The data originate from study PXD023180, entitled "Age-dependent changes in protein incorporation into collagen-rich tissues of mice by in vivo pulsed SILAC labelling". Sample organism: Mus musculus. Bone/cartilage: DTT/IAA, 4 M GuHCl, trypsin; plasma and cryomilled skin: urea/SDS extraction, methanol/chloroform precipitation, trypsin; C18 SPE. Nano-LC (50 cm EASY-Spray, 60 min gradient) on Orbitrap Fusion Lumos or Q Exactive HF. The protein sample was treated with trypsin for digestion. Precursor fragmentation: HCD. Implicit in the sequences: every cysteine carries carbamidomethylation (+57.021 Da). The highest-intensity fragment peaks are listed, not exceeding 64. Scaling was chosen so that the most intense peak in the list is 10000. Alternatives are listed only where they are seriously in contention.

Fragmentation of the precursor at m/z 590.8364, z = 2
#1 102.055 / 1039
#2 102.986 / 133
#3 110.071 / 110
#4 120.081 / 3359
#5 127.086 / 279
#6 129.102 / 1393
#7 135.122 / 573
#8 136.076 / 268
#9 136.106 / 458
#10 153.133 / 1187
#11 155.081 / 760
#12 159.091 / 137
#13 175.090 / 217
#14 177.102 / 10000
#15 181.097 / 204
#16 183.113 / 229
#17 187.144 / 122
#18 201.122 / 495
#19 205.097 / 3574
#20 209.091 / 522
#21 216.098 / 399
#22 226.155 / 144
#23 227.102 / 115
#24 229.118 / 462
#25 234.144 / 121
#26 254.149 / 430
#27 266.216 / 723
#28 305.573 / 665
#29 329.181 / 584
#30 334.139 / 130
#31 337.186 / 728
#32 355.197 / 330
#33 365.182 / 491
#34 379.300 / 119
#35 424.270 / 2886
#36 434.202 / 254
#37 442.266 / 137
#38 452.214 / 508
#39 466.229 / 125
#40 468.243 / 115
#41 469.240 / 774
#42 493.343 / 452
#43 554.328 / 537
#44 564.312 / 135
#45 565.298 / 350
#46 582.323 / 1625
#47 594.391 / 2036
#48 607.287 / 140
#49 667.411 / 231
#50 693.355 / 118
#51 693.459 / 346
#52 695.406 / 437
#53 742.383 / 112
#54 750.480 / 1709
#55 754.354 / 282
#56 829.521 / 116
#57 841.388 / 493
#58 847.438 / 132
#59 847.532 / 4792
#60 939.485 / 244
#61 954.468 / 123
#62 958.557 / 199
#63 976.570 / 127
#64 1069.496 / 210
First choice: GFEPGVTNILK[Label:13C(6)] [very strong]
Formula: C48[13C]6H87N13O16
Precursor mass error: -1.1 ppm
Intensity explained: 81%
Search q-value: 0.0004
From protein: Periostin (Postn, Q62009)
Position in protein: 578-588
Neutral mass: 1179.658 Da
Order taken from the database: G1-F2
Fragment annotation:
177.102,a2
847.532,y8
205.097,b2
120.081,immonium F
424.270,y8^2
594.391,y5
750.480,y7
582.323,parent-NH3^2
153.133,y1
102.055,immonium E
469.240,PGVTN internal
155.081,PG internal
266.216,y2
329.181,TNI internal
135.122,y1-H2O
209.091,EP-H2O internal
201.122,VT internal
136.106,y1-NH3
493.343,y4
254.149,PGV internal
216.098,TN internal
693.459,y6
355.197,PGVT internal
127.086,PG-CO internal
183.113,VT-H2O internal
958.557,y9-H2O
442.266,TNIL internal
334.139,b3
976.570,y9
379.300,y3
829.521,y8-H2O
227.102,EP internal